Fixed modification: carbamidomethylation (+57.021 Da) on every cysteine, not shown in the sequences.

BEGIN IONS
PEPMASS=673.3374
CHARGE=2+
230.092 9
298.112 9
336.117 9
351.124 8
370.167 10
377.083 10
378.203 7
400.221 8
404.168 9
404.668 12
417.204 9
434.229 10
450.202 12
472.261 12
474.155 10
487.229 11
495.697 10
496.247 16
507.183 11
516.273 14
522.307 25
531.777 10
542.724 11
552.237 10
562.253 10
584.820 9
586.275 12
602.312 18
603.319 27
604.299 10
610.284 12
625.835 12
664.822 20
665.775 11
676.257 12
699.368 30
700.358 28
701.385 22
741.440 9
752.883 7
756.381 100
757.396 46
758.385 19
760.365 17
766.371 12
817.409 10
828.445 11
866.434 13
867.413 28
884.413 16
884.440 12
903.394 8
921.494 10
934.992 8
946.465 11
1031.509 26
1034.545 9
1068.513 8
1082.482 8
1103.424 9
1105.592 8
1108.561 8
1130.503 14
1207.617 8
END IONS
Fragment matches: 602.312 y5; 664.822 parent-NH3(2+); 699.368 y6; 756.381 y7; 866.434 y8-H2O; 867.413 y8-NH3; 884.440 y8; 1031.509 y9
Proposed peptides:
1) SNLFQGPPQETK, 0.90
Formula: C59H92N16O20 | Share of listed intensity explained: 27% | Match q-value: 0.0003 | Protein: Ciliary microtubule inner protein 4 (Cimip4, Q9D9J2) | Protein positions: 195-206 | Order not shown by the fragments: S1-L3, P8-K12

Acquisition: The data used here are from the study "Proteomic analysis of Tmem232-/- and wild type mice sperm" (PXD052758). The sample analysed here came from Mus musculus. Peptides were produced with trypsin as the protease. Mass spectrometer: timsTOF Pro. Where isotope peaks gave a fragment's charge, it was converted to its singly charged m/z.